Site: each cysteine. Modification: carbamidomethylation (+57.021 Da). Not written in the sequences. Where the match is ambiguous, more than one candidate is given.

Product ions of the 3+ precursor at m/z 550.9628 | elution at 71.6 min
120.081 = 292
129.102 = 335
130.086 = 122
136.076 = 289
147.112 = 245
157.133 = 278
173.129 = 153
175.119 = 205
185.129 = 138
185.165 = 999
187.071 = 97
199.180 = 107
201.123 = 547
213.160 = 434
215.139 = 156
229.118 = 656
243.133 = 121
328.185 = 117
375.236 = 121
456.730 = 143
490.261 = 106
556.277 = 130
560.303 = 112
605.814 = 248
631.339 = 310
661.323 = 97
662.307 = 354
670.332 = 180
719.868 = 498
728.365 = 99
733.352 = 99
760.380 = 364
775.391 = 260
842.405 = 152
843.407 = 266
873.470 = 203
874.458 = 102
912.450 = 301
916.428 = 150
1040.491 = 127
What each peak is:
175.12: y1 +R
375.24: y3 +TV
490.26: y4 +D
662.31: y6 +GD
775.39: y7 +L
912.45: y8 +H
456.73: y8^2+
556.28: y10^2+ +AQ
605.81: y11^2+ +V
670.33: y12^2+ +E
719.87: y13^2+ +V
213.16: b2 +LV
661.32: y12-H2O^2+
185.17: a2
173.13: int(TV-CO)
201.12: int(TV)
229.12: int(VE)
328.19: int(VVE)
Suggested sequence: LVVEVAQHLGDDTVR
Confidence: secure
Runners-up: n/a
Mods: none
Elemental formula: C71H119N21O24
Calculated monoisotopic mass: 1649.8737 Da
Share of listed intensity explained: 57%
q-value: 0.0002
Order not fixed by the main ion series: L1-V2, A6-Q7, G10-D11, T13-V14

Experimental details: Protein cleavage by trypsin.